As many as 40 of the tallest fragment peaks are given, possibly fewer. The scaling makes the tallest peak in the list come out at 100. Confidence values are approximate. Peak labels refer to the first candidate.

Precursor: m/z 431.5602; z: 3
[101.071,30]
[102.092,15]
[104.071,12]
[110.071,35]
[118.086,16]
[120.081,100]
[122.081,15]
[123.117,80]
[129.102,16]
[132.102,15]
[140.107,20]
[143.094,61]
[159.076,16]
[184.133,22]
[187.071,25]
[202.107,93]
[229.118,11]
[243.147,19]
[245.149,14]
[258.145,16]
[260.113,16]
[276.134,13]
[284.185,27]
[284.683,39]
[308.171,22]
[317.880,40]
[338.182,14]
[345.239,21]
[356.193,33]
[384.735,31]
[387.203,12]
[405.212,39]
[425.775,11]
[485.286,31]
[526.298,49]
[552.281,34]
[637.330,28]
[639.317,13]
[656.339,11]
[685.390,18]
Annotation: 132.102 [y1 +L], 356.193 [y3 +HS], 526.298 [y5 +GI], 258.145 [b2 +KE], 405.212 [b3 +F], 552.281 [b4 +F], 639.317 [b5 +S], 338.182 [y3-18], 637.330 [y6-17], 387.203 [b3-18], 308.171 [internal-GIH], 101.071 [imm(Q)], 110.071 [imm(H)], 120.081 [imm(F)]
Candidate sequences:
  KEFFSQGIHSL (secure)
Modified residues: none
Chemical formula: C60H89N15O17
Error: +2.1 ppm
Share of listed intensity explained: 39%
Source protein: E3 ubiquitin-protein ligase listerin (LTN1, O94822)
Location: 1308-1318
Observed mass: 1291.659 Da

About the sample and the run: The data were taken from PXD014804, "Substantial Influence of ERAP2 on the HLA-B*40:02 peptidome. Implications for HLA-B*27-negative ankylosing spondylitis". The material is from Homo sapiens. Experimental condition: strain: HMy2.C1R transfected with HLA-B*40:02; material: B lymphoblastoid cells; extract: HLA class I-bound peptides (W6/32 immunoaffinity, acid elution). Undigested sample; no protease applied. These are HCD spectra acquired on Q Exactive.